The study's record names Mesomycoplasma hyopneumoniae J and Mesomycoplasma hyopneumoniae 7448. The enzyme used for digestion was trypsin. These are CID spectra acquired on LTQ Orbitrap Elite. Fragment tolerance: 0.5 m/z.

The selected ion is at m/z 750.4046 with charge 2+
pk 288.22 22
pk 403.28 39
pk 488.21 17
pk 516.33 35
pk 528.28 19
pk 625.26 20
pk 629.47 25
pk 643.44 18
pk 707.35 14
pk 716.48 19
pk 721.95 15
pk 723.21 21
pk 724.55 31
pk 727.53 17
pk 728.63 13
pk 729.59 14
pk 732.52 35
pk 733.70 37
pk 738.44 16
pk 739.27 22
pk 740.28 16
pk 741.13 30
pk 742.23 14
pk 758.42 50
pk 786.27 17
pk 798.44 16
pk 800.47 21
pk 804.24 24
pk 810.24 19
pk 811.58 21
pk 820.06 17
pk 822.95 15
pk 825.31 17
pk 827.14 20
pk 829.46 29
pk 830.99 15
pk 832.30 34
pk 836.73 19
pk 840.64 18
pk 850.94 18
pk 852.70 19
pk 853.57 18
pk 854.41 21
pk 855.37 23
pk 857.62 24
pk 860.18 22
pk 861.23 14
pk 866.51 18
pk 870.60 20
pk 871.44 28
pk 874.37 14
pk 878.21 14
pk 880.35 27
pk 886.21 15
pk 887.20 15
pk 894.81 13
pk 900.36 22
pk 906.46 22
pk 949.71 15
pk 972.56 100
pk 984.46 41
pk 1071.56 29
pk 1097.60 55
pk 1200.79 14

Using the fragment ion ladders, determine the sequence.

Neutral precursor mass: 1498.795 Da, from m/z 750.4046 at charge 2+.

y series from the C-terminal end, starting value H2O + H+ (19.018):
y2 288.22: +269.20 = possibly L/I + R (order not shown)
y3 403.28: +115.06 = D
y4 516.33: +113.05 = L/I
y5 629.47: +113.14 = L/I
y6 758.42: +128.95 = E
y7 857.62: +99.20 = V
y8 972.56: +114.94 = D
y9 1071.56: +99.00 = V
y10 1200.79: +129.23 = E
Subtract the last y ion from the whole peptide (MH+): 299.01 = possibly L/I + W (order not shown)

b ladder (N-terminus first), start = proton (1.007):
b 528.28: +527.27 = unidentified residues
b 643.44: +115.16 = D
b 871.44: +228.00 = possibly D + L/I, or E + V, or M + P, or N + N (order not shown)
b 984.46: +113.02 = L/I
b 1097.60: +113.14 = L/I
Gap between the last b ion and the whole peptide (MH+, less water): 384.19 = unidentified residues

That gives {299.01}EVDVELLD{269.20}; these steps do not settle the rest. Mass does not tell L from I, so L stands for either.

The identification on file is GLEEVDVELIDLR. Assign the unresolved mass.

299.01 Da is GLE, whose residues add up to 299.148.
269.20 Da is LR, whose residues add up to 269.185.
Total: 1498.788 Da calculated, 1498.795 Da from the precursor.

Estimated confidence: firm, 99%
Peak identities: y2 = 288.22 | y3 = 403.28 | y4 = 516.33 | b5 = 528.28 | b6-H2O = 625.26 | y5 = 629.47 | b6 = 643.44 | y12^2 = 721.95 | p-H2O^2 = 741.13 | y6 = 758.42 | y7 = 857.62 | b8 = 871.44 | y8 = 972.56 | b9 = 984.46 | y9 = 1071.56 | b10 = 1097.60 | y10 = 1200.79